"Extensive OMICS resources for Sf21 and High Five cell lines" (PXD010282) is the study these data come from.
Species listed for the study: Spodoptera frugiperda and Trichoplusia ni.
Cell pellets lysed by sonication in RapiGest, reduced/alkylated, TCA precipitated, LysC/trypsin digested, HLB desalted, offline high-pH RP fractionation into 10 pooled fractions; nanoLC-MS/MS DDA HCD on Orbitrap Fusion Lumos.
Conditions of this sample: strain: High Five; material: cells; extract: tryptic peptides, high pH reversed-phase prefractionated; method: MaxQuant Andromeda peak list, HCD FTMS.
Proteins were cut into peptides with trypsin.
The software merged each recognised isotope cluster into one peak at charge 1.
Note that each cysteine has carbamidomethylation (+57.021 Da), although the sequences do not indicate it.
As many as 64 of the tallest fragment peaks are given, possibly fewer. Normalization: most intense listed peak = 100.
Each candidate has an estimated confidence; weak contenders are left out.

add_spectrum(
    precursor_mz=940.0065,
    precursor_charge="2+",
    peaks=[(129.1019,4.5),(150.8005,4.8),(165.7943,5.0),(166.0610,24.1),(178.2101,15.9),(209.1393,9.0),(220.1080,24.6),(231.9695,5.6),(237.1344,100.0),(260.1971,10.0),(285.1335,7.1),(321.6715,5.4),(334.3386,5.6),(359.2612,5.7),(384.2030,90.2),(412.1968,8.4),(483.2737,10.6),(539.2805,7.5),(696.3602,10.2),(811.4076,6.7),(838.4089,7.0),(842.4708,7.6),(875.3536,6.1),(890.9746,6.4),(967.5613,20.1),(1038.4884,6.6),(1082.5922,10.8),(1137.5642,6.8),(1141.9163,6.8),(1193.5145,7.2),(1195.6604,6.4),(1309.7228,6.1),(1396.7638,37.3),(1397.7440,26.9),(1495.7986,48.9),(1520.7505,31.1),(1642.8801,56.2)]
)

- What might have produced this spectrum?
  VHFVSNIDGTHLAEVLK
Match probability: 99%

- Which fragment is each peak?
  - 129.1019: y1-18
- 209.1393: a2
- 237.1344: b2
- 260.1971: y2
- 285.1335: int(HF)
- 359.2612: y3
- 384.2030: b3
- 483.2737: b4
- 696.3602: b13^2+
- 967.5613: y9
- 1082.5922: y10
- 1195.6604: y11
- 1309.7228: y12
- 1396.7638: y13
- 1495.7986: y14
- 1520.7505: b14
- 1642.8801: y15

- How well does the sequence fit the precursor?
  The computed m/z is 940.0072; the error is therefore -0.8 ppm.

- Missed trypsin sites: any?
  Zero.

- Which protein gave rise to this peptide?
  Glucose-6-phosphate isomerase (SFRICE_020782, A0A2H1W7Y5, Spodoptera frugiperda), residues 212 to 228; number of other genes with the same peptide: 3.